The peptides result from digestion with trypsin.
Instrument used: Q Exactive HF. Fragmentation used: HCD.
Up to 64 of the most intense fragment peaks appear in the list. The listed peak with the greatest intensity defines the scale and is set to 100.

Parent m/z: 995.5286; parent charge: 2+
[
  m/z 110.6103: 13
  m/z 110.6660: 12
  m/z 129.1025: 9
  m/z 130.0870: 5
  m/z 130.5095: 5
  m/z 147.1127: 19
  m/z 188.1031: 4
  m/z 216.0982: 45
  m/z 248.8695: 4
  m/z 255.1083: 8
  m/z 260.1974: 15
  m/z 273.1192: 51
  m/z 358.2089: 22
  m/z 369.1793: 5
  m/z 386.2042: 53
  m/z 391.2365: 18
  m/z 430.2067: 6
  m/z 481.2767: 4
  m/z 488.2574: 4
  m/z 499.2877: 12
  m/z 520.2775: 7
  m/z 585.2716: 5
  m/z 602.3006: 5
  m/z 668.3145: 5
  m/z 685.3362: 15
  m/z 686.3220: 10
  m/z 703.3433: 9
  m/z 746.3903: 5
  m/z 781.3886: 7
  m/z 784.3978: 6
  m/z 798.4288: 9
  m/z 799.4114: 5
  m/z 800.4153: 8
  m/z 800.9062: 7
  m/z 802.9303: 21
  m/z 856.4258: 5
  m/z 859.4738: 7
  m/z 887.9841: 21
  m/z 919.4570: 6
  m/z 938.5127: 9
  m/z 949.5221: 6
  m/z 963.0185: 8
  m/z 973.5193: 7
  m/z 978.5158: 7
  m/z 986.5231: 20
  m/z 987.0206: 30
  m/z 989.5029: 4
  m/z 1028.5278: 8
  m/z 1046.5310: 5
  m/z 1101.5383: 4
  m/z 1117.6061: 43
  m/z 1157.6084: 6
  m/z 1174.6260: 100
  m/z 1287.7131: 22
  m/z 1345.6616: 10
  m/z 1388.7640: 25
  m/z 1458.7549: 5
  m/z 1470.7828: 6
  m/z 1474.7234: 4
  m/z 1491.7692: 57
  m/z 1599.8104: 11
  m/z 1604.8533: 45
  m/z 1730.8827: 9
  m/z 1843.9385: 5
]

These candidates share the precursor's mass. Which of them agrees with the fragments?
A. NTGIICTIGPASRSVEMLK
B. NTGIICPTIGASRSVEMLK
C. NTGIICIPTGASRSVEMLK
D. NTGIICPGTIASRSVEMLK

A: NTGIICTIGPASRSVEMLK. b and y ions matched in the spectrum: 27 for A, 23 for B, 23 for C and 23 for D.

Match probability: 99%
Assignments:
147.1127	y1
260.1974	y2
391.2365	y3
520.2775	y4
949.5221	y8
1117.6061	y10
1174.6260	y11
1287.7131	y12
1388.7640	y13
1491.7692	y14
746.3903	y14^2
1604.8533	y15
802.9303	y15^2
859.4738	y16^2
887.9841	y17^2
938.5127	y18^2
216.0982	b2
273.1192	b3
386.2042	b4
499.2877	b5
602.3006	b6
703.3433	b7
1470.7828	b15
1599.8104	b16
800.4153	b16^2
1730.8827	b17
1843.9385	b18
129.1025	y1-H2O
130.0870	y1-NH3
1157.6084	y11-NH3
1474.7234	y14-NH3
255.1083	b3-H2O
369.1793	b4-NH3
481.2767	b5-H2O
585.2716	b6-NH3
685.3362	b7-H2O
686.3220	b7-NH3
798.4288	b8-H2O
799.4114	b8-NH3
856.4258	b9-NH3
188.1031	a2
358.2089	a4
986.5231	parent-H2O^2
987.0206	parent-NH3^2